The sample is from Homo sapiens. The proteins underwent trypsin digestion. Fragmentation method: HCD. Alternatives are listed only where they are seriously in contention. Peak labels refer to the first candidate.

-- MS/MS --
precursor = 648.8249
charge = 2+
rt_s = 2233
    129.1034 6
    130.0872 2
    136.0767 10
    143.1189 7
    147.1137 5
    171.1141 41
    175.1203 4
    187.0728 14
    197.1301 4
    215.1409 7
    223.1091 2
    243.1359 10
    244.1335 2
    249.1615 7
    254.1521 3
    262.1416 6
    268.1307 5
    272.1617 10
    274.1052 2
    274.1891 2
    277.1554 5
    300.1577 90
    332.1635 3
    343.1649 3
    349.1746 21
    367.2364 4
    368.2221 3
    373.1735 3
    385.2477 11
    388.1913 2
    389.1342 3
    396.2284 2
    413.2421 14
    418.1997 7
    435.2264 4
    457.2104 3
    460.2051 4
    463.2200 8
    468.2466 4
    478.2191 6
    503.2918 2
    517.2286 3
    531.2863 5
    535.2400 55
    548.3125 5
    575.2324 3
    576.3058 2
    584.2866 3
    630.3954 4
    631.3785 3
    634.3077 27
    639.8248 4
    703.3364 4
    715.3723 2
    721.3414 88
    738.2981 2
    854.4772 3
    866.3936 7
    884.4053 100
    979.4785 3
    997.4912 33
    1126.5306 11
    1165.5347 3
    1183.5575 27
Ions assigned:
| m/z | ion |
|---|---|
| 129.1034 | y1-H2O |
| 130.0872 | y1-NH3 |
| 136.0767 | Y immonium |
| 143.1189 | a2 |
| 147.1137 | y1 |
| 171.1141 | b2 |
| 187.0728 | int. GE |
| 215.1409 | int. EL-CO |
| 243.1359 | int. EL |
| 244.1335 | y2-H2O |
| 249.1615 | int. LY-CO |
| 262.1416 | y2 |
| 272.1617 | a3 |
| 274.1052 | int. GES |
| 277.1554 | int. LY |
| 300.1577 | b3 |
| 349.1746 | y3 |
| 373.1735 | int. SVGE |
| 385.2477 | a4 |
| 389.1342 | int. GESD |
| 413.2421 | b4 |
| 460.2051 | y4-H2O |
| 463.2200 | int. GELY |
| 478.2191 | y4 |
| 517.2286 | y5-H2O |
| 535.2400 | y5 |
| 548.3125 | a5 |
| 576.3058 | b5 |
| 634.3077 | y6 |
| 639.8248 | prec-H2O²⁺ |
| 703.3364 | y7-H2O |
| 721.3414 | y7 |
| 866.3936 | y8-H2O |
| 884.4053 | y8 |
| 979.4785 | y9-H2O |
| 997.4912 | y9 |
| 1126.5306 | y10 |
| 1183.5575 | y11 |
Suggested sequence: LGELYSVGESDK
Posterior probability: 0.99
Chemical formula: C56H89N13O22; Calculated monoisotopic mass: 1295.6245 Da; Mass error: +8.3 ppm; Matched intensity: 89%; Backbone bonds with an ion: 11 of 11; Protein match: Cadherin-8 (CDH8, P55286); Neutral mass: 1295.635 Da; Stretches of unproven order: none